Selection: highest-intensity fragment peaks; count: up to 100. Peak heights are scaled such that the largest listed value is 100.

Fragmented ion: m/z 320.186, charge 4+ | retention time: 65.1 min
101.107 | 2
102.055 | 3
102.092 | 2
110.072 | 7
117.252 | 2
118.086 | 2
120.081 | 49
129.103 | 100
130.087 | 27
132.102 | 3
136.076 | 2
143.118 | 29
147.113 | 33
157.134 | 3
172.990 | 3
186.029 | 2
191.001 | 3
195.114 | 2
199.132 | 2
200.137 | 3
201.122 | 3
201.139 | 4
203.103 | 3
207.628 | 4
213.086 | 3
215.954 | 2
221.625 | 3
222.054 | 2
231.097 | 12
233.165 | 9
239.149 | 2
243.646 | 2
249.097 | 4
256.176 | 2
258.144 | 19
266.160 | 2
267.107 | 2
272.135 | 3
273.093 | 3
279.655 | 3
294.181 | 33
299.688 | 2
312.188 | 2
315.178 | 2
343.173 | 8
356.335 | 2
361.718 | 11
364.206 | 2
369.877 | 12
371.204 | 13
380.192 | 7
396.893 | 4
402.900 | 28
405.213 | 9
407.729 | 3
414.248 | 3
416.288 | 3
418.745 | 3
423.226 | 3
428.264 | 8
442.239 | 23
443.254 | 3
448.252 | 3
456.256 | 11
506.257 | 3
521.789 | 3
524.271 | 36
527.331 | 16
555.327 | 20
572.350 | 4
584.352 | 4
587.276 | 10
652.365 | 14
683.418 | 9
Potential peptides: {"AVRDALKTEFK": "very high, 99%"}
Modified residues: none
Formula: C57H96N16O17
Monoisotopic mass: 1276.7139 Da
Protein: ATP synthase F(1) complex subunit epsilon, mitochondrial (ATP5F1E, P56381)
Residues: 22-32
Organism: Homo sapiens
Residues the ladder does not order: R3-D4, A5-L6
Fragment ions: {"immonium K": 101.107, "immonium E": 102.055, "immonium F": 120.081, "y1-H2O": 129.103, "y1-NH3": 130.087, "a2": 143.118, "y1": 147.113, "internal-TE-CO": 203.103, "internal-TE-H2O": 213.086, "b4^2+": 221.625, "internal-TE": 231.097, "internal-VR": 256.176, "internal-RD": 272.135, "y2": 294.181, "internal-RDA": 343.173, "y9^3+": 369.877, "internal-VRD": 371.204, "y10^3+": 402.900, "y3-H2O": 405.213, "a4": 414.248, "y7^2+": 418.745, "y3": 423.226, "b4": 442.239, "internal-RDAL": 456.256, "y4-H2O": 506.257, "y4": 524.271, "y5": 652.365}

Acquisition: Species sampled: Homo sapiens. Conditions of this sample: method: Q Exactive, LC-MS/MS. Proteins were subjected to digestion with trypsin. Precursor fragmentation: HCD.